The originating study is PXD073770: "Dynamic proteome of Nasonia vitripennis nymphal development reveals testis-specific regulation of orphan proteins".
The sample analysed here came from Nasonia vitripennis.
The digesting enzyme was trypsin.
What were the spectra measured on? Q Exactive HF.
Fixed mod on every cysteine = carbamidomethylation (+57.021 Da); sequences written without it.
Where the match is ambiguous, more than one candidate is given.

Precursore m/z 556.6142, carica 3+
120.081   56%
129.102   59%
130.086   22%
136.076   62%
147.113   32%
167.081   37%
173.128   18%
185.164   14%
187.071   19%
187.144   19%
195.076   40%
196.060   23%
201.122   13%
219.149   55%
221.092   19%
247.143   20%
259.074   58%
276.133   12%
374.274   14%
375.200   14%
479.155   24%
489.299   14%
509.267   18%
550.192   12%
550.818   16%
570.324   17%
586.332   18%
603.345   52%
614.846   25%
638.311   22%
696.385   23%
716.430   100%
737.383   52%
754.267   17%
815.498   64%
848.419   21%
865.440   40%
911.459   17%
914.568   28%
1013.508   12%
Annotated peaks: y(1) (147.113), y(3) (374.274), y(4) (489.299), y(5) (603.345), y(6) (716.430), y(7) (815.498), y(8) (914.568), y(10)++ (550.818), y(11)++ (586.332), y(12)++ (614.846), y(13)++ (696.385), b(7) (754.267), y(1)-H2O (129.102), y(1)-NH3 (130.086), b(2)-H2O (259.074), b(4)-H2O (479.155), b(5)-H2O (550.192), internal GE (187.071), internal YG (221.092), imm Y (136.076)
First choice: EM(+15.99)YGAGEVVLNDKVK, probability 99%
Calculated mass: 1666.8236 Da | Error: -1.7 ppm | Share of listed intensity explained: 57% | Backbone bonds with an ion: 11 of 14 | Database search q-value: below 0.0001 | Measured neutral mass: 1666.821 Da | Residues whose order the peaks leave open: E1-M2, G6-E7, K13-V14
Another precursor seems to contribute: VFQVEYAQK/2 at m/z 556.29, with b(2) (247.143), b(3) (375.200), y(5) (638.311), y(6) (737.383), y(7) (865.440)